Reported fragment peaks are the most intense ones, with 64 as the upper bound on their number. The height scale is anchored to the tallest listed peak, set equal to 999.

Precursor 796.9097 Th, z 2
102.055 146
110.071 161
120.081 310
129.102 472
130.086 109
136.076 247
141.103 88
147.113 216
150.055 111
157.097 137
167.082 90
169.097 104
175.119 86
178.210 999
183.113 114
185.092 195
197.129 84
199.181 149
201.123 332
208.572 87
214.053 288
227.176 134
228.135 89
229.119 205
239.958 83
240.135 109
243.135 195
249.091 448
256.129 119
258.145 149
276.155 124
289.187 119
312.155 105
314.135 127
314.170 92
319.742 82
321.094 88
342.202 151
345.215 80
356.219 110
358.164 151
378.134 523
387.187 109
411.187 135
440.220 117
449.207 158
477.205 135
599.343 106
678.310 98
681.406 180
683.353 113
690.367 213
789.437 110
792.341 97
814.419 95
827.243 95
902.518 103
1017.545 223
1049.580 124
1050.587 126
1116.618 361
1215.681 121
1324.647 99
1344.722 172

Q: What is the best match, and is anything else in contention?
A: TM[+15.9949]EVVDLVTAIEEK [99%]

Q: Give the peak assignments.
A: b3 = 378.134; y1-H2O = 129.102; b2 = 249.091; y10 = 1116.618; y9 = 1017.545; y1 = 147.113; y6 = 690.367; b2-CH4SO = 185.092; y12 = 1344.722; a4 = 449.207; y2-H2O = 258.145; imm(E) = 102.055; b4 = 477.205; b3-CH4SO = 314.135; y2 = 276.155; y11 = 1215.681; y7 = 789.437; y1-NH3 = 130.086; y3-H2O = 387.187; y11-H2O²⁺ = 599.343; y8 = 902.518; internal VVD = 314.170